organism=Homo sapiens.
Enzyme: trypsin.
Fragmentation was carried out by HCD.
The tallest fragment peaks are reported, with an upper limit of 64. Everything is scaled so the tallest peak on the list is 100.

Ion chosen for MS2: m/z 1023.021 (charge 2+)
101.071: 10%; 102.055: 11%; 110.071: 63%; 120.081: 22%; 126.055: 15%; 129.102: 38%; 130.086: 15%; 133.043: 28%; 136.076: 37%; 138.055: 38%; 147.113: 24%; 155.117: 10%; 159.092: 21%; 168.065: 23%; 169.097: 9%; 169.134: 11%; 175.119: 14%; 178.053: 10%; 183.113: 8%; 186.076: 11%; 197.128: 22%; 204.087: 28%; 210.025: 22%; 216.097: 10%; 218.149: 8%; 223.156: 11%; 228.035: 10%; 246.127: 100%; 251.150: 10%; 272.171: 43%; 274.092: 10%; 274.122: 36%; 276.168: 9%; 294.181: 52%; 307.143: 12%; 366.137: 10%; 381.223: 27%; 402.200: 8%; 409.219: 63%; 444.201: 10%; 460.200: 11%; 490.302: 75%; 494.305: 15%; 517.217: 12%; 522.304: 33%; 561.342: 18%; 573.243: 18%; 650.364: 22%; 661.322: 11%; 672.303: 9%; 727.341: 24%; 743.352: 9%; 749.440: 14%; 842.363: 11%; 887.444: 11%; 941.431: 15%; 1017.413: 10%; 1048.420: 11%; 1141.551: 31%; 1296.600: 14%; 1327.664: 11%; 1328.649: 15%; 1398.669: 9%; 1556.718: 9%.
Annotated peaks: 101.071 is Q immonium, 102.055 is E immonium, 110.071 is H immonium, 120.081 is F immonium, 129.102 is y(1)-H2O, 130.086 is y(1)-NH3, 136.076 is Y immonium, 147.113 is y(1), 276.168 is y(2)-H2O, 294.181 is y(2), 381.223 is a(4), 409.219 is b(4), 490.302 is y(4), 494.305 is a(5), 522.304 is b(5), 561.342 is y(5), 650.364 is b(6), 661.322 is b(12)++, 749.440 is b(7), 887.444 is y(15)++, 1296.600 is y(11)
Interpretation: ATVHIQVNDVN[Deamidated]EYAPVFK (50%); else ATVHIQVN[Deamidated]DVNEYAPVFK (45%)
Source protein: Calsyntenin-1 (CLSTN1, O94985)
Protein positions: 148-165
Taxon: Homo sapiens
Observed mass: 2044.027 Da
Likely interfering peptide: VSNTQDASVSIVDYYEPR, charge 2, m/z 1021.99; its peaks: 175.119 is y(1), 272.171 is y(2), 402.200 is b(4), 727.341 is y(5), 842.363 is y(6), 941.431 is y(7), 1141.551 is y(9)